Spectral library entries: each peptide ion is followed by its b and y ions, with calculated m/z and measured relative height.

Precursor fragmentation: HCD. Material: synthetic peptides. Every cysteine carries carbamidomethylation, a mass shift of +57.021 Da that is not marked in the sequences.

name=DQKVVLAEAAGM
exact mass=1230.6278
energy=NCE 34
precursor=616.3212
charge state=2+
Product m/z	Relative	Ion
150.058	80	y1
207.080	100	y2
244.093	19	b2
278.117	24	y3
342.208	3	b6²⁺
349.154	10	y4
372.188	12	b3
377.727	12	b7²⁺
442.248	40	b8²⁺
471.256	31	b4
477.766	13	b9²⁺
549.234	3	y6
570.325	25	b5
662.318	2	y7
683.409	24	b6
754.446	26	b7
883.488	36	b8
954.525	15	b9
988.550	2	y10
1025.563	5	b10
1082.584	3	b11

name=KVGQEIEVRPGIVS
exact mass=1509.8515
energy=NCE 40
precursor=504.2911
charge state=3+
Product m/z	Relative	Ion
106.050	100	y1
205.118	21	y2
228.171	15	b2
285.192	7	b3
413.251	6	b4
472.277	1	y5
520.298	15	b9²⁺
542.293	20	b5
597.336	73	b11²⁺
628.378	4	y6
653.878	39	b12²⁺
655.377	7	b6
703.412	4	b13²⁺
727.446	10	y7
784.420	10	b7
856.489	14	y8
883.488	4	b8
1039.589	3	b9
1193.664	6	b11
1306.748	3	b12

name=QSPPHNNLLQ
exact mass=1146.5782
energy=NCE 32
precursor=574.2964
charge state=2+
Product m/z	Relative	Ion
147.076	100	y1
216.098	15	b2
260.160	22	y2
388.178	4	b7²⁺
444.720	5	b8²⁺
487.287	10	y4
738.389	5	y6
835.442	5	y7
888.432	8	b8
932.495	31	y8
1001.516	6	b9

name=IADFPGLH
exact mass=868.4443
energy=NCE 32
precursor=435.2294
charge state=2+
Product m/z	Relative	Ion
156.077	75	y1
185.128	20	b2
269.161	15	y2
300.155	13	b3
326.182	10	y3
423.235	100	y4
570.303	28	y5
601.298	4	b6
685.330	14	y6
756.367	26	y7

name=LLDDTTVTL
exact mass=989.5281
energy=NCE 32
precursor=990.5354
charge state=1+
Product m/z	Relative	Ion
227.175	75	b2
233.150	40	y2
342.202	79	b3
457.229	100	b4
558.277	61	b5
659.325	45	b6
758.393	14	b7
859.441	10	b8

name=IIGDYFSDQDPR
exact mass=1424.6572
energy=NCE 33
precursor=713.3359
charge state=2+
Product m/z	Relative	Ion
175.119	4	y1
227.175	12	b2
272.172	100	y2
284.197	2	b3
399.224	4	b4
515.257	6	y4
630.284	3	y5
717.316	12	y6
864.385	14	y7
1027.448	10	y8
1142.475	3	y9
1199.496	37	y10
1312.580	3	y11

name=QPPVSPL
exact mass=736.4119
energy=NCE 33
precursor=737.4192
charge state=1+
Product m/z	Relative	Ion
226.119	5	b2
229.155	100	y2
316.187	61	y3
323.171	2	b3
422.240	3	b4
509.272	7	b5
512.308	37	y5
606.325	3	b6
609.361	28	y6

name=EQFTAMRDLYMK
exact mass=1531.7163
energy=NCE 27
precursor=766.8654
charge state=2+
Product m/z	Relative	Ion
147.113	83	y1
258.108	50	b2
278.153	100	y2
441.217	33	y3
554.301	50	y4
638.315	50	y10²⁺
702.344	33	y11²⁺
979.430	50	b8
1027.506	50	y8
1092.514	33	b9
1128.554	50	y9
1255.578	100	b10
1275.622	83	y10
1386.618	67	b11

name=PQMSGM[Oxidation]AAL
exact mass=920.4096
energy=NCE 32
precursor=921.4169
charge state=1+
Product m/z	Relative	Ion
226.119	100	b2
357.159	42	b3
444.191	26	b4
501.213	23	b5
648.248	15	b6
696.305	7	y7
719.285	24	b7
790.322	18	b8
824.364	4	y8

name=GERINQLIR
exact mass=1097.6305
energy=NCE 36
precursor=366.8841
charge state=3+
Product m/z	Relative	Ion
172.090	2	b3²⁺
175.119	83	y1
187.071	8	b2
285.653	2	b5²⁺
288.203	100	y2
343.172	53	b3
401.287	39	y3
456.257	17	b4
456.791	4	y7²⁺
529.346	11	y4
570.299	21	b5
643.389	4	y5
698.358	6	b6
756.473	1	y6